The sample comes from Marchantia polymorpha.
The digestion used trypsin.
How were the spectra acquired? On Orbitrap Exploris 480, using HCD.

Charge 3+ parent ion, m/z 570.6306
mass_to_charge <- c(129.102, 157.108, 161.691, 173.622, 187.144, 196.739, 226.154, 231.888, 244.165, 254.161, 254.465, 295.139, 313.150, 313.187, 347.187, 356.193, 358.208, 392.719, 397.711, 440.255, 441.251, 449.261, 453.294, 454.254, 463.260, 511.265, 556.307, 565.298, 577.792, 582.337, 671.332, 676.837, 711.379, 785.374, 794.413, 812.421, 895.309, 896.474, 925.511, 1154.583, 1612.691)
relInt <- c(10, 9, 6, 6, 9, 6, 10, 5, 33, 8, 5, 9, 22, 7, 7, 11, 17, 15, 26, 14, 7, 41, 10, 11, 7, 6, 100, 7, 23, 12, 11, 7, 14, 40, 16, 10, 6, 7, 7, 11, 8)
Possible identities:
* RPAKEETINDPTNPK (99%)
PTMs: none
Molecular formula: C72H120N22O26
Calculated monoisotopic mass: 1708.8744 Da
Mass error: -2.6 ppm
Explained intensity: 74%
Backbone bonds with an ion: 10 of 14
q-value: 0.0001
What each peak is: 556.307 -> y5, 785.374 -> y7, 244.165 -> y2, 397.711 -> b7-H2O^2, 577.792 -> b10^2, 313.150 -> int. PTN, 358.208 -> y3, 794.413 -> b7-H2O, 711.379 -> b6, 582.337 -> b5, 1154.583 -> b10, 671.332 -> y6, 356.193 -> b6^2, 454.254 -> b8-H2O^2, 226.154 -> y2-H2O, 453.294 -> b4, 812.421 -> b7, 129.102 -> y1-H2O, 295.139 -> int. PTN-H2O, 254.161 -> b2, 463.260 -> b8^2, 347.187 -> b6-H2O^2, 441.251 -> y4-H2O, 925.511 -> b8, 676.837 -> b12^2